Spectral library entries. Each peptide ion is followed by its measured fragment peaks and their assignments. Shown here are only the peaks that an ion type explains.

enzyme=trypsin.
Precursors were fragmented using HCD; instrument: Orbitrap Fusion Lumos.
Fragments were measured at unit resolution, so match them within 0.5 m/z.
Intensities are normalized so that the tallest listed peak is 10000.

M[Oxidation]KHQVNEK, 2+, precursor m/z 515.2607
pico m/z 276.1, int. 3351 y2 or b2;
pico m/z 489.3, int. 3687 y4;
pico m/z 506.4, int. 5970 parent-H2O++;
pico m/z 617.4, int. 2485 y5;
pico m/z 754.4, int. 10000 y6;
pico m/z 755.4, int. 4486 y6 iso1;
pico m/z 883.5, int. 1967 b7
Reliability: 99%

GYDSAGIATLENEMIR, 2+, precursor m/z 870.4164
pico m/z 175.0, int. 742 y1;
pico m/z 193.1, int. 1311 a2;
pico m/z 221.1, int. 1378 b2;
pico m/z 336.2, int. 564 b3;
pico m/z 405.2, int. 587 b4-H2O;
pico m/z 419.2, int. 891 y3;
pico m/z 466.2, int. 528 a5;
pico m/z 533.1, int. 592 b6-H2O;
pico m/z 548.2, int. 652 y4;
pico m/z 551.1, int. 919 b6;
pico m/z 646.3, int. 787 b7-H2O;
pico m/z 662.4, int. 1917 y5;
pico m/z 791.4, int. 1842 y6;
pico m/z 792.5, int. 822 y6 iso1;
pico m/z 904.5, int. 1848 y7;
pico m/z 905.5, int. 789 y7 iso1;
pico m/z 949.5, int. 643 b10;
pico m/z 1005.5, int. 4509 y8;
pico m/z 1006.5, int. 1499 y8 iso1;
pico m/z 1058.6, int. 694 y9-H2O;
pico m/z 1076.6, int. 10000 y9;
pico m/z 1077.6, int. 3086 y9 iso1;
pico m/z 1189.7, int. 1183 y10;
pico m/z 1228.6, int. 825 y11-H2O;
pico m/z 1246.8, int. 5557 y11;
pico m/z 1247.7, int. 1958 y11 iso1;
pico m/z 1317.7, int. 1803 y12
Reliability: 99%

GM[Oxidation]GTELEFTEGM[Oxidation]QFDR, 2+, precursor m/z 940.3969
pico m/z 175.1, int. 3762 y1;
pico m/z 345.1, int. 2869 b4-H2O;
pico m/z 437.2, int. 3384 y3;
pico m/z 547.2, int. 2527 y4-H2O;
pico m/z 565.3, int. 3031 y4;
pico m/z 587.3, int. 4019 b6-H2O;
pico m/z 716.2, int. 2995 b7-H2O;
pico m/z 734.4, int. 2676 b7;
pico m/z 769.3, int. 6350 y6;
pico m/z 931.2, int. 6168 parent-H2O++;
pico m/z 999.4, int. 8166 y8;
pico m/z 1000.5, int. 5266 y8 iso1;
pico m/z 1146.6, int. 6943 y9;
pico m/z 1147.5, int. 4398 y9 iso1;
pico m/z 1275.5, int. 10000 y10;
pico m/z 1276.5, int. 6180 y10 iso1;
pico m/z 1388.7, int. 3635 y11
Reliability: 99%

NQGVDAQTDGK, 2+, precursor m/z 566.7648
pico m/z 204.1, int. 1570 y2;
pico m/z 225.3, int. 336 b2-H2O;
pico m/z 226.1, int. 2069 b2-NH3;
pico m/z 243.1, int. 3075 b2;
pico m/z 283.2, int. 858 b3-NH3;
pico m/z 300.2, int. 1199 b3;
pico m/z 319.2, int. 728 y3;
pico m/z 371.3, int. 331 a4;
pico m/z 399.2, int. 433 b4;
pico m/z 402.1, int. 314 y4-H2O;
pico m/z 420.2, int. 1971 y4;
pico m/z 421.1, int. 390 y4 iso1;
pico m/z 501.0, int. 876 y10-H2O++;
pico m/z 530.3, int. 454 y5-H2O;
pico m/z 531.2, int. 639 y5-NH3;
pico m/z 548.4, int. 1472 y5;
pico m/z 557.9, int. 3053 parent-H2O++;
pico m/z 619.3, int. 1869 y6;
pico m/z 620.3, int. 730 y6 iso1;
pico m/z 716.3, int. 379 y7-H2O;
pico m/z 734.3, int. 4923 y7;
pico m/z 735.4, int. 2078 y7 iso1;
pico m/z 833.5, int. 1728 y8;
pico m/z 834.4, int. 684 y8 iso1;
pico m/z 872.4, int. 638 y9-H2O;
pico m/z 890.5, int. 10000 y9;
pico m/z 891.5, int. 4186 y9 iso1;
pico m/z 1001.5, int. 515 y10-NH3
Reliability: 99%

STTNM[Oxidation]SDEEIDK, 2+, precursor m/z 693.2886
pico m/z 161.1, int. 2074 a2;
pico m/z 171.1, int. 1783 b2-H2O;
pico m/z 189.1, int. 1910 b2;
pico m/z 244.2, int. 907 y2-H2O;
pico m/z 262.1, int. 5864 y2 or a3;
pico m/z 272.1, int. 2793 b3-H2O;
pico m/z 375.3, int. 2462 y3;
pico m/z 504.3, int. 2916 y4;
pico m/z 505.5, int. 902 y4 iso1;
pico m/z 551.3, int. 812 b5;
pico m/z 599.5, int. 2035 y10++;
pico m/z 615.4, int. 1168 y5-H2O;
pico m/z 633.4, int. 2514 y5;
pico m/z 634.5, int. 1139 y5 iso1;
pico m/z 748.4, int. 2796 y6;
pico m/z 835.4, int. 10000 y7;
pico m/z 836.4, int. 3545 y7 iso1;
pico m/z 982.5, int. 5025 y8;
pico m/z 983.4, int. 2544 y8 iso1;
pico m/z 1096.5, int. 4787 y9;
pico m/z 1097.5, int. 2706 y9 iso1;
pico m/z 1197.5, int. 4199 y10;
pico m/z 1198.6, int. 1676 y10 iso1
Reliability: 99%